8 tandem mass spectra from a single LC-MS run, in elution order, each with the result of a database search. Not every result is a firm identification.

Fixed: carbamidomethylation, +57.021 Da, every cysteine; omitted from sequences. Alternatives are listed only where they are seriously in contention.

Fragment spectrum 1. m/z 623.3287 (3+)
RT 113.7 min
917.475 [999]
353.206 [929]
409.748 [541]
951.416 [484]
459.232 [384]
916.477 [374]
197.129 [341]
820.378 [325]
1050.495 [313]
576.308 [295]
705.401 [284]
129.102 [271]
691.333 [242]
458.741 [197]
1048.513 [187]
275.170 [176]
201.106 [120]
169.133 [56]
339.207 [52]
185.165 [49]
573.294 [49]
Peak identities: 576.308 [y6]; 691.333 [y7]; 820.378 [y8]; 951.416 [y9]; 1050.495 [y10]; 705.401 [b7]; 353.206 [b7 2+]; 409.748 [b8 2+]
Top hit: KGITAPHLVMEN(+0.98)GSGLSR
Probability: 90%
Chemical formula: C79H134N24O26S | Theoretical neutral mass: 1866.9622 Da | Error: +1.1 ppm | Share of listed intensity explained: 51% | Species: Pseudomonas putida | Precursor neutral mass: 1866.964 Da | Stretches of unproven order: K1-H7, G13-R18

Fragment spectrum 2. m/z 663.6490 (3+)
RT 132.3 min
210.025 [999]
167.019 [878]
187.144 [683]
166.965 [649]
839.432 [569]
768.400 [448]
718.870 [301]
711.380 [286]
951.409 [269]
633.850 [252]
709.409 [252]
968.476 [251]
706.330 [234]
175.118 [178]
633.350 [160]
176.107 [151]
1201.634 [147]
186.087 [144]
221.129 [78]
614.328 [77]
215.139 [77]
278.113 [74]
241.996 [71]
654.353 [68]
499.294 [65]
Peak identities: 175.118 [y1]; 499.294 [y4]; 614.328 [y5]; 711.380 [y6]; 768.400 [y7]; 839.432 [y8]; 968.476 [y9]; 221.129 [a2]
Top hit: FTSNVEDQVEAGPDNPLR picked at isotope +1
Probability: 85%
Chemical formula: C84H130N24O32 | Theoretical neutral mass: 1986.9283 Da | Share of listed intensity explained: 27% | Species: Pseudomonas putida | Precursor neutral mass: 1987.925 Da (M+1 peak) | Stretches of unproven order: F1-V9, N15-L17

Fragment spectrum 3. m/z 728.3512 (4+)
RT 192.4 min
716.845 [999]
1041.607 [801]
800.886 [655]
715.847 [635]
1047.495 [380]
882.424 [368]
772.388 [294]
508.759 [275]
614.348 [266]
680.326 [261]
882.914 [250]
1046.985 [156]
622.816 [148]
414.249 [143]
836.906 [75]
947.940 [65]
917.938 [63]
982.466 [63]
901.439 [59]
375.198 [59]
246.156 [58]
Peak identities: 622.816 [y10 2+]; 680.326 [y11 2+]; 882.424 [y15 2+]; 982.466 [y17 2+]; 1046.985 [y18 2+]; 1047.495 [y18 2+ iso1]
Top hit: MSREALQESLSAVM(+15.99)DNEADELELRR picked at isotope +2
Probability: 60%
Precursor neutral mass: 2909.376 Da (M+2 peak)

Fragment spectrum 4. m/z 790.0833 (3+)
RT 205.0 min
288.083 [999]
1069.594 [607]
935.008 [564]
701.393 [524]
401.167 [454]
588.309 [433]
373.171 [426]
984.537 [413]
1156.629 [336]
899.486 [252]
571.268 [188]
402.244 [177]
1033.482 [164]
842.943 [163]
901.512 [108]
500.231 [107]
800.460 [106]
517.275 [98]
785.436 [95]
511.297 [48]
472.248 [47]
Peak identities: 402.244 [y3]; 517.275 [y4]; 588.309 [y5]; 701.393 [y6]; 800.460 [y7]; 901.512 [y8]; 1069.594 [y10]; 1156.629 [y11]; 785.436 [y15 2+]; 842.943 [y16 2+]; 899.486 [y17 2+]; 935.008 [y18 2+]; 984.537 [y19 2+]; 288.083 [b3]; 401.167 [b4]; 500.231 [b5]; 571.268 [b6]; 373.171 [a4]
Top hit: N(+0.98)GDIVAIDGVEKSPATVLADLNR
Probability: 95%
Chemical formula: C101H170N28O37 | Theoretical neutral mass: 2367.2282 Da | Error: -0.0 ppm | Share of listed intensity explained: 96% | Species: Pseudomonas putida | Precursor neutral mass: 2367.228 Da | Stretches of unproven order: N1-D3, G9-K12, P14-A15, L21-R23

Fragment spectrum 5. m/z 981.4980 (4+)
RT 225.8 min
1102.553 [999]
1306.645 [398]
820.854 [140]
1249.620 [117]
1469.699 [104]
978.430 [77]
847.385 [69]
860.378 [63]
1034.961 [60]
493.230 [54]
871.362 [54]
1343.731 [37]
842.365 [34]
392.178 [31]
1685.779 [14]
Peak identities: 847.385 [y7]; 820.854 [y14 2+]; 978.430 [y17 2+]; 1034.961 [y18 2+]; 1343.731 [b13]; 1249.620 [b35 3+]
Top hit: ILLTASGGPFRETPVEALLDVTPEQACAHPNWSMGR picked at isotope +2
Probability: 60%
Precursor neutral mass: 3921.963 Da (M+2 peak)

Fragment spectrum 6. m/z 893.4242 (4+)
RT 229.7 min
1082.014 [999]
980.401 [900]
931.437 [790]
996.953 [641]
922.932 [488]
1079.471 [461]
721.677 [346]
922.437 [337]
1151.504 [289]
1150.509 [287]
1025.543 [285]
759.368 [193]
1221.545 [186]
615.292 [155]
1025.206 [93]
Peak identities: 1151.504 [y10]; 759.368 [b14 2+]; 931.437 [b17 2+]; 996.953 [b18 2+]; 1082.014 [b20 2+]; 721.677 [b20 3+]; 922.437 [b17-H2O 2+]; 922.932 [b17-NH3 2+]
Top hit: AAFEHAQAHQQLANWSAMLGLAAAVSEDDTMQR picked at isotope +2
Probability: 60%
Precursor neutral mass: 3569.668 Da (M+2 peak)

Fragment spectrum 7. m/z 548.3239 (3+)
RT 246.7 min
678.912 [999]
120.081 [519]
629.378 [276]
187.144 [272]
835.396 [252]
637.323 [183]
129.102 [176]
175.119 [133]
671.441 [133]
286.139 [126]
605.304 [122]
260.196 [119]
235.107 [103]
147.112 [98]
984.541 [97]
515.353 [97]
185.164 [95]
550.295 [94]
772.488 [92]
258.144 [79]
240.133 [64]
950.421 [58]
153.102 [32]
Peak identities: 147.112 [y1]; 260.196 [y2]; 187.144 [y3 2+]; 515.353 [y5]; 671.441 [y7]; 772.488 [y8]; 629.378 [y12 2+]; 678.912 [y13 2+]; 286.139 [b3]; 129.102 [y1-H2O]; 258.144 [a3]
Top hit: DGIVDRLTTGVAALLK picked at isotope +1
Probability: 99%
Chemical formula: C72H128N20O23 | Theoretical neutral mass: 1640.9461 Da | Share of listed intensity explained: 58% | Precursor neutral mass: 1641.950 Da (M+1 peak) | Stretches of unproven order: D1-I3, D5-T8, G10-V11

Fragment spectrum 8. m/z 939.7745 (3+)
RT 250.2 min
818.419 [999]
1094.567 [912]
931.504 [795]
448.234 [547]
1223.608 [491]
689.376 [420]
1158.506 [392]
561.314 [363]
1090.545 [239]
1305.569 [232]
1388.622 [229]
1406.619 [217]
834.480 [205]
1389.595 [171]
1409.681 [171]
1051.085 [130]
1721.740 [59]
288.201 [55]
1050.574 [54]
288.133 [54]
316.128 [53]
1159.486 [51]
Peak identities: 288.201 [y2]; 448.234 [y3]; 561.314 [y4]; 689.376 [y5]; 818.419 [y6]; 931.504 [y7]; 1094.567 [y8]; 1223.608 [y9]; 1409.681 [y10]; 1158.506 [b11]; 1305.569 [b12]; 1406.619 [b13]; 1721.740 [b15]; 1388.622 [b13-H2O]; 288.133 [int TW]; 316.128 [int WE]
Top hit: LTFDDGHDSGLFTWEYLEQLCLR picked at isotope +2
Probability: 99%
Chemical formula: C127H183N31O40S | Theoretical neutral mass: 2814.2959 Da | Share of listed intensity explained: 88% | Species: Pseudomonas putida | Precursor neutral mass: 2816.302 Da (M+2 peak) | Stretches of unproven order: L1-L11, L22-R23

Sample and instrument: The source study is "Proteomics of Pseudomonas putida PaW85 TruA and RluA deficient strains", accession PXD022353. The material is from Pseudomonas putida KT2440. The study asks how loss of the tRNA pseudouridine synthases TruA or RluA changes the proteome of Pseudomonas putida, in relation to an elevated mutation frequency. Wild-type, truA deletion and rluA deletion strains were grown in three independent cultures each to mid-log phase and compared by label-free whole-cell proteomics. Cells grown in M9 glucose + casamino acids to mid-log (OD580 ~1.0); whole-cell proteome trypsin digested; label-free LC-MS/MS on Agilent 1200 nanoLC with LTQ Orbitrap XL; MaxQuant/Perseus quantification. Conditions of this sample: strain: PaW85 (KT2440 isogenic); material: whole cells; genotype: truA deletion; medium: M9 glucose + casamino acids; time: mid-log phase. Digest: trypsin. These spectra were measured on LTQ Orbitrap XL.